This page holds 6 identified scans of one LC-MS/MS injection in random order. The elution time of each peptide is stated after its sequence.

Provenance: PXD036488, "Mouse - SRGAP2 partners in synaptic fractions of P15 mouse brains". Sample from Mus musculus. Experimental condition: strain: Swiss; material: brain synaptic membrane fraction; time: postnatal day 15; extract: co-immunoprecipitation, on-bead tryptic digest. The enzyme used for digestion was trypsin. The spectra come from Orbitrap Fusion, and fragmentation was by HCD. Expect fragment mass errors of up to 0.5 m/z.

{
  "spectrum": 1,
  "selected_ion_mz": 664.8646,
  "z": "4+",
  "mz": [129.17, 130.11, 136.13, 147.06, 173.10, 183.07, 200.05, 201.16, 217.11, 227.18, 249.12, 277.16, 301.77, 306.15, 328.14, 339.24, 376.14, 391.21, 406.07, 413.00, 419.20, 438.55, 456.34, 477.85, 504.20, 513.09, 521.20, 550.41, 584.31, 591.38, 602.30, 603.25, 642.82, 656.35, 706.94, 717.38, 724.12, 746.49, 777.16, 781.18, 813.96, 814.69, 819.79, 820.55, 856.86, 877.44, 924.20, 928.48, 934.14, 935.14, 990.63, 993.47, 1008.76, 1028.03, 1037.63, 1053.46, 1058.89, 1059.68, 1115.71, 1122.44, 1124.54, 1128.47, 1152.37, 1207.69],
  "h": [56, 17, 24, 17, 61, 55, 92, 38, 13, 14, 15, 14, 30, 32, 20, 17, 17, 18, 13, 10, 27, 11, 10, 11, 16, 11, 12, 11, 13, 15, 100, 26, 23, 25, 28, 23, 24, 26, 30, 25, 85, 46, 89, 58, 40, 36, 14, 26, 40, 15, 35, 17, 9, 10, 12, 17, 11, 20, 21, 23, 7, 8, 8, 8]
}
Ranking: {"AQQVIHIIDFGLAKEYIDPETKK": 0.99}
Interpreted peaks:
- y5, 602.30
- b2, 200.05
- y14^2+ or y21^3+, 819.79
- y1-H2O, 129.17
- b2-NH3, 183.07
- y16^2+, 934.14
- y15^2+, 877.44
- y17^2+, 990.63
- y20^3+, 777.16
- y5^2+, 301.77
- y13^2+, 746.49
- y5 isotope, 603.25
- Imm-Y, 136.13
- y6, 717.38
- y9, 1122.44
- y19^2+, 1115.71
- b3, 328.14
- y8, 993.47
- y1, 147.06
- b6^2+, 339.24
- y3, 376.14
- y5-H2O, 584.31
- b18^2+, 1028.03
RT (min): 66.8

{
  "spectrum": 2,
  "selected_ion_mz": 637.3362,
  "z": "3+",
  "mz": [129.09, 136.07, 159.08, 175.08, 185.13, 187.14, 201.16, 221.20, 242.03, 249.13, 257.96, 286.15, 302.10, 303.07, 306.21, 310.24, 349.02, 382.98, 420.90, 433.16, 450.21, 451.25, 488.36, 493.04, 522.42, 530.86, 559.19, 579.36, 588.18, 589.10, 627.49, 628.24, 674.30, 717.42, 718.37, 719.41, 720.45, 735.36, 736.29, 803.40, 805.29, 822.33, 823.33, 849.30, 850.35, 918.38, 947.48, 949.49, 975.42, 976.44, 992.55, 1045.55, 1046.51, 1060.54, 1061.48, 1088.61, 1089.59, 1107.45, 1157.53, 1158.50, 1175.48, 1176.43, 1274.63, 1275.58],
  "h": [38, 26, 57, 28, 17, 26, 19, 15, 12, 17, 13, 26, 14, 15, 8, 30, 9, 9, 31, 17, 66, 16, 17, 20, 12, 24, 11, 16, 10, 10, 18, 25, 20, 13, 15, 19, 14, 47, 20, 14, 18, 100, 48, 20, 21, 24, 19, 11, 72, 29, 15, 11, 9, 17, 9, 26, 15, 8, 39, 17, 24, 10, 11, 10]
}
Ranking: {"LYRLQEDGLSVWFQR": 0.99}
Interpreted peaks:
- y6, 822.33
- b8, 975.42
- y3, 450.21
- Imm-W, 159.08
- y6 isotope, 823.33
- y5, 735.36
- b10-H2O, 1157.53
- b8 isotope, 976.44
- y1, 175.08
- Imm-Y, 136.07
- b9, 1088.61
- b10, 1175.48
- b7, 918.38
- y5 isotope, 736.29
- b5, 674.30
- y6-NH3, 805.29
- b8^2+, 488.36
- b3, 433.16
- a2, 249.13
- b10-H2O isotope, 1158.50
- b10-H2O^2+, 579.36
- y3 isotope, 451.25
- y2, 303.07
- y8, 992.55
- b9 isotope, 1089.59
- b6, 803.40
- b11, 1274.63
- b10^2+, 588.18
- b11 isotope, 1275.58
- b10 isotope, 1176.43
- y9, 1107.45
RT (min): 71.3

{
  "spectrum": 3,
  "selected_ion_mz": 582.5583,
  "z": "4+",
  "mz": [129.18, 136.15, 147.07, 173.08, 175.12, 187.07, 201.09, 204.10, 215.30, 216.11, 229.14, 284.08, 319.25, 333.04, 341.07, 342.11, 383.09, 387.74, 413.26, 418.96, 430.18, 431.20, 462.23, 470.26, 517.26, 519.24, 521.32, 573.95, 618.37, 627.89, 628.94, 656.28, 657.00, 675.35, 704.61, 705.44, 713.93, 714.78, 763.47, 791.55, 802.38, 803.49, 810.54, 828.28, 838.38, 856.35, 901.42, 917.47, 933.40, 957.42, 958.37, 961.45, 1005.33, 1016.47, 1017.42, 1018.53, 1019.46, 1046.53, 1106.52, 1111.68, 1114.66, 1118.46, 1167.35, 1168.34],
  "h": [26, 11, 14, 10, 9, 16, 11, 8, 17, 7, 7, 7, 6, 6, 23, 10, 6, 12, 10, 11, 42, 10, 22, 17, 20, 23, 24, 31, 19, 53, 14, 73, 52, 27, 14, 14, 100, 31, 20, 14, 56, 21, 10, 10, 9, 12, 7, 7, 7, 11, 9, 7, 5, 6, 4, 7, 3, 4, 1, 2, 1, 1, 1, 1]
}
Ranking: {"KSFVGPGEVDGPGRVVQTSPSAR": 0.99}
Interpreted peaks:
- y14^2+, 713.93
- y13^2+ or b7-NH3, 656.28
- b8, 802.38
- y12^2+, 627.89
- y4, 430.18
- b5, 519.24
- b4, 462.23
- b8 isotope, 803.49
- y5, 517.26
- y15^2+, 763.47
- y6, 618.37
- b16^2+, 791.55
- y17^2+, 856.35
- y12^3+, 418.96
- y4 isotope, 431.20
- y16^2+ or y8-NH3, 828.28
- y1, 175.12
- b9, 901.42
- y2-NH3, 229.14
- y19^2+, 933.40
- b10, 1016.47
- y3, 333.04
- b10 isotope, 1017.42
RT (min): 24.1

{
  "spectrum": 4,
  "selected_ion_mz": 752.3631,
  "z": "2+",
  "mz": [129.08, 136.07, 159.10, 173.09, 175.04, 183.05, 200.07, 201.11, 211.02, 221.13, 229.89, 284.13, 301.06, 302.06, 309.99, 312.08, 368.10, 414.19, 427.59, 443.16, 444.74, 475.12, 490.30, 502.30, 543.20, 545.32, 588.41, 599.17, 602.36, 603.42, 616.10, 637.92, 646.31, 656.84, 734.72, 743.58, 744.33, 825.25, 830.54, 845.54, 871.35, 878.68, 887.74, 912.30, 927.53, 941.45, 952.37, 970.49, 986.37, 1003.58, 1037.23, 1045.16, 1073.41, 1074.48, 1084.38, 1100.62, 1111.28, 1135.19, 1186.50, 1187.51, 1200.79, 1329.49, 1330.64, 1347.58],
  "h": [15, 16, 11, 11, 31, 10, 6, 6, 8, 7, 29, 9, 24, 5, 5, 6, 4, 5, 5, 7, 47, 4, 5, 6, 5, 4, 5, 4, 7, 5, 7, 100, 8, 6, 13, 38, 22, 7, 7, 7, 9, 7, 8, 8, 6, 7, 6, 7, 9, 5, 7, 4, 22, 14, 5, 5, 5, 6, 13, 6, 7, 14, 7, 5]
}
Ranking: {"NDALSDLERWER": 0.99}
Interpreted peaks:
- y10^2+, 637.92
- y6^2+, 444.74
- precursor-H2O^2+, 743.58
- y1, 175.04
- b2, 229.89
- b3, 301.06
- y8-NH3, 1073.41
- b11, 1329.49
- y8-NH3 isotope, 1074.48
- y9-NH3, 1186.50
- Imm-W, 159.10
- y7-NH3, 986.37
- y6-NH3, 871.35
- b3-NH3, 284.13
- y4, 646.31
- b11 isotope, 1330.64
- y9^2+, 602.36
- b6, 616.10
- y7^2+, 502.30
- y9-NH3 isotope, 1187.51
- b4, 414.19
- y7, 1003.58
- y3, 490.30
- b6-NH3, 599.17
RT (min): 53.4

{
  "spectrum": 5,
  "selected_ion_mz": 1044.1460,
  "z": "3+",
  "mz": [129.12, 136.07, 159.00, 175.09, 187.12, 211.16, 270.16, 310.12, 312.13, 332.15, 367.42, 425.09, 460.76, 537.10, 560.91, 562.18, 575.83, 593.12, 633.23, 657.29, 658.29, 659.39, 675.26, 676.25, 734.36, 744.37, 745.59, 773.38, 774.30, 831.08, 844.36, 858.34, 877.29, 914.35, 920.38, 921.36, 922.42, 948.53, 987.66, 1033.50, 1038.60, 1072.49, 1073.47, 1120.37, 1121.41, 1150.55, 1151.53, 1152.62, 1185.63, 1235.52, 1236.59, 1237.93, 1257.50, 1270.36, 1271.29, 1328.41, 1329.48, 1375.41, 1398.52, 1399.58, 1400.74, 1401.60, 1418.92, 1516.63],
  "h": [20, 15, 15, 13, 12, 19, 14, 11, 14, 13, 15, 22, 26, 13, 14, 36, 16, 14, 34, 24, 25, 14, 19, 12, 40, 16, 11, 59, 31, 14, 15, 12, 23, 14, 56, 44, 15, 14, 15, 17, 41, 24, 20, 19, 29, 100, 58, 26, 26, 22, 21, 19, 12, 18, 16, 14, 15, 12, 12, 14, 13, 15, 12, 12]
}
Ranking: {"SSLSRLEPSDLSEDSEYDSIWTAHSYR": 0.99}
Interpreted peaks:
- b7, 773.38
- y7, 920.38
- y6, 734.36
- y4, 562.18
- y5, 633.23
- b7 isotope, 774.30
- b11, 1185.63
- y7^2+, 460.76
- b10, 1072.49
- y3, 425.09
- y10, 1235.52
- y10 isotope, 1236.59
- b10 isotope, 1073.47
- y9, 1120.37
- y8, 1033.50
- Imm-W, 159.00
- Imm-Y, 136.07
- b13, 1401.60
- b17^2+ or y24^3+, 948.53
- b3-H2O, 270.16
- y9^2+, 560.91
- y1, 175.09
- b16-NH3^2+ or b16-H2O^2+, 858.34
- y11, 1398.52
- b14, 1516.63
RT (min): 63.3

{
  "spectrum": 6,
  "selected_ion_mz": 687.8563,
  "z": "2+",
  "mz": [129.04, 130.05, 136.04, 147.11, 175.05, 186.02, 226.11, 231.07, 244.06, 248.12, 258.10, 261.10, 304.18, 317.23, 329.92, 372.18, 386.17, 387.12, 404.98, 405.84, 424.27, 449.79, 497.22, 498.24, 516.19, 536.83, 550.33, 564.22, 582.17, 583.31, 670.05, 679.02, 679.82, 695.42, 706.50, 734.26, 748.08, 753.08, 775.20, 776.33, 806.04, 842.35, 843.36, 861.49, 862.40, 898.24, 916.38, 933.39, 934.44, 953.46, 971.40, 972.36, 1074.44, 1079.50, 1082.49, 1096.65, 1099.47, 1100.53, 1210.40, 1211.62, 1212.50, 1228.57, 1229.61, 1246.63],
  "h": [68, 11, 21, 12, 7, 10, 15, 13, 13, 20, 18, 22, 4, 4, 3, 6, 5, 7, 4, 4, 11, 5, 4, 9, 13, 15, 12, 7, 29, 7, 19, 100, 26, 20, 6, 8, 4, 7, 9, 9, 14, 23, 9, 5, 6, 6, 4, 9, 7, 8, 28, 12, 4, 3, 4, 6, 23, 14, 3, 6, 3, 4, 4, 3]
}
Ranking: {"QFKEFLGTYNK": 0.99}
Interpreted peaks:
- precursor-H2O^2+, 679.02
- y1-H2O, 129.04
- y5, 582.17
- y8, 971.40
- y9, 1099.47
- y7, 842.35
- y2, 261.10
- Imm-Y, 136.04
- a2, 248.12
- y6, 695.42
- b2-H2O, 258.10
- y9 isotope, 1100.53
- b4-NH3, 516.19
- y2-NH3, 244.06
- y8 isotope, 972.36
- y1, 147.11
- y9^2+, 550.33
- y3, 424.27
- b8-H2O, 933.39
- y7 isotope, 843.36
- y8-H2O, 953.46
- b3-NH3, 387.12
- y5 isotope, 583.31
- y5-H2O, 564.22
- b10-NH3, 1211.62
- b3-H2O, 386.17
- y9-NH3, 1082.49
- y10-NH3, 1229.61
- b10-NH3 isotope, 1212.50
- y10, 1246.63
RT (min): 27.9